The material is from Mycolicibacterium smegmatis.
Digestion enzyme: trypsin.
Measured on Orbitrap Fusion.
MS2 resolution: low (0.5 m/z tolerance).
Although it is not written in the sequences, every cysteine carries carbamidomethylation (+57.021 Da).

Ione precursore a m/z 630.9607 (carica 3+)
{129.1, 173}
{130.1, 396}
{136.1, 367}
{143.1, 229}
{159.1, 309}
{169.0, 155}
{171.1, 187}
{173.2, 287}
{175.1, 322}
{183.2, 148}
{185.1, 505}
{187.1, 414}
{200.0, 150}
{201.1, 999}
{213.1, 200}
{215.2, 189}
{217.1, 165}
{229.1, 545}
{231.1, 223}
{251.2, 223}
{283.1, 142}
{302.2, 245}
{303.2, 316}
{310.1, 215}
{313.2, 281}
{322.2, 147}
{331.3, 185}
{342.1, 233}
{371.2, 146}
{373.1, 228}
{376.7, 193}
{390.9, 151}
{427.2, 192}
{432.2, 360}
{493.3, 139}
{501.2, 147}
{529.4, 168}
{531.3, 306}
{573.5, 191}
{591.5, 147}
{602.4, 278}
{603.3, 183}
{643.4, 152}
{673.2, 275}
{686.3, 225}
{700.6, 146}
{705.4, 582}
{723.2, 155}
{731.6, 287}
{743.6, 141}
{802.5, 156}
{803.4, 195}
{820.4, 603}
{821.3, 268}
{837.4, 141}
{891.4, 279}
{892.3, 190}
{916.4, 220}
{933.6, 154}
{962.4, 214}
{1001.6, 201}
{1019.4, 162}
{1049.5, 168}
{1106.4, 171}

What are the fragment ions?
  175.1 y1
  201.1 a2
  229.1 b2
  303.2 y2
  342.1 b3
  432.2 y3
  501.2 b11 2+ or y10-H2O 2+
  643.4 b6
  686.3 a7
  705.4 y6
  820.4 y7
  821.3 y7 isotope
  891.4 y8
  892.3 y8 isotope
  962.4 y9
  1019.4 y10
  1106.4 y11

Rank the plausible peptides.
{"DLITEAAASGAADGTDEQR": "99%"}

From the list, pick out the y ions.
y1, y2, y3, y6, y7, y8, y9, y10 and y11.

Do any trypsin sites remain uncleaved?
It has none.

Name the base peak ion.
m/z: 201.1 | Ion: a2 | Description: the first 2 residues (DL), charge 1+, minus CO

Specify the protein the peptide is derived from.
PgPepO oligopeptidase Metallo peptidase MEROPS family M13 (MSMEI_0227, I7FCS2), residues 70 to 88.